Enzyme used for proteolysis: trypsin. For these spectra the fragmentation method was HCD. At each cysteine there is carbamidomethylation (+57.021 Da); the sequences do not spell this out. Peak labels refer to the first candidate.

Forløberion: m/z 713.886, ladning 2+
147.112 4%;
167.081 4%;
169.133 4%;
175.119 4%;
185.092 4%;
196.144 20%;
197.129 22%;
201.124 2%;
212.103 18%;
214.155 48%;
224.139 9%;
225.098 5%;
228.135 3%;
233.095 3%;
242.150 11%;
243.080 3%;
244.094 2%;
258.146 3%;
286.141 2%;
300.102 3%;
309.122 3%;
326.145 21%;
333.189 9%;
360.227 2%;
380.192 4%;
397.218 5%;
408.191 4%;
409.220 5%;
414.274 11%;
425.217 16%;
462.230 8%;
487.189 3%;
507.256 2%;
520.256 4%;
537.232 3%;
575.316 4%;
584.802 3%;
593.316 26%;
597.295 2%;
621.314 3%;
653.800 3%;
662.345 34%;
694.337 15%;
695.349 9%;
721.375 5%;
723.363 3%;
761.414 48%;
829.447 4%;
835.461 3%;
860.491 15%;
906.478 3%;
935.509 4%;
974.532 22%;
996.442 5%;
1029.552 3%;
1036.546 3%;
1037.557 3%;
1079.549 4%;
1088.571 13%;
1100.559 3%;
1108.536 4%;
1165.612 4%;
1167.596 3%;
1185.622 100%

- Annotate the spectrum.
  m/z 175.12: y1
m/z 333.19: y3
m/z 462.23: y4
m/z 575.32: y5
m/z 662.35: y6
m/z 761.41: y7
m/z 860.49: y8
m/z 974.53: y9
m/z 1088.57: y10
m/z 1185.62: y11
m/z 593.32: y11^2
m/z 242.15: b2
m/z 584.80: y11-NH3^2
m/z 224.14: b2-H2O
m/z 214.16: a2
m/z 201.12: SL internal
m/z 212.10: PN internal
m/z 326.15: PNN internal
m/z 425.22: PNNV internal

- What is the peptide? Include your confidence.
  QIPNNVVSLESAR
Confidence: 0.99

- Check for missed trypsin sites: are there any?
  Missed sites: 0.

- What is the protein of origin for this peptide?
  Uncharacterized protein (B9G79_09235, A0A1Z3N8D3, Bdellovibrio bacteriovorus), residues 9 to 21; number of other genes with the same peptide: 2.